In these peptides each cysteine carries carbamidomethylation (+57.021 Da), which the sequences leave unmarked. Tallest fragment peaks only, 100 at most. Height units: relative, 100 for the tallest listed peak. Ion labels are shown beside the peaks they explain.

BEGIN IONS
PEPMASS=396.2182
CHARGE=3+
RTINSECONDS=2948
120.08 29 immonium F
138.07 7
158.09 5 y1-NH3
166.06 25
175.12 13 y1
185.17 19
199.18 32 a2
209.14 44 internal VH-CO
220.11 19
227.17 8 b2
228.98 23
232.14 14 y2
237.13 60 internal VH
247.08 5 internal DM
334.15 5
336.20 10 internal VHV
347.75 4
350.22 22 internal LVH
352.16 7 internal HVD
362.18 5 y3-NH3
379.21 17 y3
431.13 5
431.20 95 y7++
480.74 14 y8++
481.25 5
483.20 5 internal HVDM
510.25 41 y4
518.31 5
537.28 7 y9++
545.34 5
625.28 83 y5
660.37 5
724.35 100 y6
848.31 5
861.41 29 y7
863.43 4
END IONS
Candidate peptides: {"LLVHVDMFGR": "99%"}
Modified residues: none; Chemical formula: C54H87N15O13S; Explained intensity: 82%; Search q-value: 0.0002; Observed mass: 1185.633 Da; Order not shown by the fragments: none

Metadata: Sample conditions: organism: Metallosphaera javensis; material: whole cells; treatment: none (host monoculture). Proteins were cut into peptides with trypsin. For these measurements the instrument was Orbitrap Exploris 480 and fragmentation was done by HCD.